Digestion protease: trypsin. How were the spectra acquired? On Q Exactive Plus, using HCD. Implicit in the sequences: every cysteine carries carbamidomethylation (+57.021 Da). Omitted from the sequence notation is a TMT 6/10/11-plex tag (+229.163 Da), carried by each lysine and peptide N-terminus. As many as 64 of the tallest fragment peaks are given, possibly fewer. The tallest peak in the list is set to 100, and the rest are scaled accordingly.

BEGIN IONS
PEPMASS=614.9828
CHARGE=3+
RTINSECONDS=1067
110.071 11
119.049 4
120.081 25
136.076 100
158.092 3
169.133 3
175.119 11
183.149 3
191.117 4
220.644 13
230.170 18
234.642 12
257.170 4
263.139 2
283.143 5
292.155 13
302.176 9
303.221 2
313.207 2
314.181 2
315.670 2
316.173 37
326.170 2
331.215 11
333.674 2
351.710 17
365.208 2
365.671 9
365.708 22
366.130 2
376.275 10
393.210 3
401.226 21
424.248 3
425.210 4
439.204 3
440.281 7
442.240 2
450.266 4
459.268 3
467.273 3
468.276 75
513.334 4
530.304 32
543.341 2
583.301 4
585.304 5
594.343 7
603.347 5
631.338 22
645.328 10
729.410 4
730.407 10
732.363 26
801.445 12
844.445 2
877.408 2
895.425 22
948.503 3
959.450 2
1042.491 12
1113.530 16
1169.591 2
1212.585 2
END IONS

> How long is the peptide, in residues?
Length: 14 residues.

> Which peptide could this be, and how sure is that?
THYVAFYSDAQGVR
Estimated probability: 0.99
Other candidates: none

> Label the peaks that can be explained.
y1 = 175.12 | y4 = 459.27 | y5 = 530.30 | y6 = 645.33 | y7 = 732.36 | y8 = 895.43 | y9 = 1042.49 | y10 = 1113.53 | b1 = 331.22 | b2 = 468.28 | b2++ = 234.64 | b3 = 631.34 | b3++ = 316.17 | b4 = 730.41 | b4++ = 365.71 | b5 = 801.45 | b5++ = 401.23 | y1-NH3 = 158.09 | y3-NH3 = 314.18 | y4-NH3 = 442.24 | y8-H2O = 877.41 | b2-H2O = 450.27 | a1 = 303.22 | a2 = 440.28 | a3 = 603.35 | internal YV = 263.14 | internal YSD = 366.13 | imm. H = 110.07 | imm. F = 120.08 | imm. Y = 136.08 | intact tag = 230.17

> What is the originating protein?
Laminin subunit alpha-5 (LAMA5, A0A8V0ZTP1), residues 3194 to 3207.